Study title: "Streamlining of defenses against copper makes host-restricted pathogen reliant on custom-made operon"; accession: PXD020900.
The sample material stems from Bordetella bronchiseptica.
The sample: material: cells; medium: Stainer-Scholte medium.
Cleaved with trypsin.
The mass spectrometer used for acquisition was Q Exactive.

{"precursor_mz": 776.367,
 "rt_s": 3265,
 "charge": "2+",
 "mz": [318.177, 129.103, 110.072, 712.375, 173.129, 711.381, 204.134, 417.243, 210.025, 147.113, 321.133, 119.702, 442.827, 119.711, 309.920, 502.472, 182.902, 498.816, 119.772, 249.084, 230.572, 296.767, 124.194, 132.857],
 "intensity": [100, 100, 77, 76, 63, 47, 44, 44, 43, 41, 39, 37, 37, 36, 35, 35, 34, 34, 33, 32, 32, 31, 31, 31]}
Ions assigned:
  147.113 y1 +K
  204.134 y2 +G
  318.177 y4 +GG
  417.243 y5 +V
  129.103 y1-H2O
Match: RGM(+15.99)VQGM(+15.99)DDIVGGGK
Conf.: 0.90
Mods: oxidation on M3 and oxidation on M7
Calculated mass: 1550.7181 Da
Stretches of unproven order: R1-I10